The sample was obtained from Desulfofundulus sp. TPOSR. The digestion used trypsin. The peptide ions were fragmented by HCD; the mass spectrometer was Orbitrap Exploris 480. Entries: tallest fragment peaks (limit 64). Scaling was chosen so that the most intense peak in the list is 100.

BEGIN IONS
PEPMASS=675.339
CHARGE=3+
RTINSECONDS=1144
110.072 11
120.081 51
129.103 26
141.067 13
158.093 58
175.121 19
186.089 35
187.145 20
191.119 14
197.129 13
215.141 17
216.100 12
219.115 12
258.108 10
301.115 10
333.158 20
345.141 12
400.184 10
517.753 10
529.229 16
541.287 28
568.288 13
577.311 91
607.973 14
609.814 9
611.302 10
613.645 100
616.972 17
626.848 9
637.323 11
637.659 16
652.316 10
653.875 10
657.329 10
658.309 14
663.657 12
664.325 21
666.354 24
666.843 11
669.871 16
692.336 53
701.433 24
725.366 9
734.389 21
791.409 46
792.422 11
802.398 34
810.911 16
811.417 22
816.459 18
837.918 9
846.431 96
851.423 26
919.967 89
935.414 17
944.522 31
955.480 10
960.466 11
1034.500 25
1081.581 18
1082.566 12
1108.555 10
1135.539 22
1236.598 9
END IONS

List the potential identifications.
NAFAH(ox)ESGIHQDGVLKER (90%)

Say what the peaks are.
mz,ion
175.121,y1
701.433,y6
816.459,y7
944.522,y8
1081.581,y9
541.287,y9++
669.871,y12++
734.389,y13++
810.911,y14++
846.431,y15++
919.967,y16++
613.645,y16+++
955.480,y17++
637.323,y17+++
186.089,b2
333.158,b3
802.398,y14-NH3++
837.918,y15-NH3++
158.093,a2
191.119,int(AF-CO)
219.115,int(AF)
301.115,int(QDG)
400.184,int(QDGV)
110.072,imm(H)
120.081,imm(F)
637.659,y17+++ isotope
811.417,y14++ isotope